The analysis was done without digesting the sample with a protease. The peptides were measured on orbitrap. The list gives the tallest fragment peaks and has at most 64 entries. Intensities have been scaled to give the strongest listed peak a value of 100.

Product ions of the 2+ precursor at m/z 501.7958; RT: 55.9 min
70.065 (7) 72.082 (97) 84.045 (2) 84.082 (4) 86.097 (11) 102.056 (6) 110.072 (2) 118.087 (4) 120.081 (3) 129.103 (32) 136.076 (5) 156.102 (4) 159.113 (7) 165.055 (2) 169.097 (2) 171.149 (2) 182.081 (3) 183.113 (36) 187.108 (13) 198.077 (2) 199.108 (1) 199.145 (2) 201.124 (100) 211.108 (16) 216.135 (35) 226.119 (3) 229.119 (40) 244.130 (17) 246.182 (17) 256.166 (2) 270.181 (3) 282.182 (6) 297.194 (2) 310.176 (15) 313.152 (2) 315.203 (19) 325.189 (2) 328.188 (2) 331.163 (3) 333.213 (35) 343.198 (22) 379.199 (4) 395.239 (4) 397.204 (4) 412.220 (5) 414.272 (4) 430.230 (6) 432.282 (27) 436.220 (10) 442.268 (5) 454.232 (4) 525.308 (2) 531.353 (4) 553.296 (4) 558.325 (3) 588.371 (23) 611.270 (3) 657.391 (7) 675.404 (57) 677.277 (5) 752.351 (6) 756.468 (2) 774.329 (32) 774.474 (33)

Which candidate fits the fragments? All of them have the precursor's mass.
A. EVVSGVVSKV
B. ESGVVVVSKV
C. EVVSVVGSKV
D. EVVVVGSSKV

EVVSGVVSKV, listed as A. How many b and y ions does each candidate match? 10 for A, 5 for B, 8 for C and 7 for D.

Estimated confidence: confident
Labelled peaks:
118.087 y1
246.182 y2
333.213 y3
432.282 y4
531.353 y5
588.371 y6
675.404 y7
774.474 y8
229.119 b2
328.188 b3
315.203 y3-H2O
414.272 y4-H2O
657.391 y7-H2O
756.468 y8-H2O
211.108 b2-H2O
310.176 b3-H2O
454.232 b5-H2O
553.296 b6-H2O
102.056 a1
201.124 a2
159.113 int. VS-CO
169.097 int. VS-H2O
171.149 int. VV-CO
187.108 int. VS
199.145 int. VV
216.135 int. SK
226.119 int. VSG-H2O
244.130 int. VSG
256.166 int. GVV
343.198 int. VVSG
72.082 Imm-V
84.045 Imm-E-H2O
84.082 Imm-K-NH3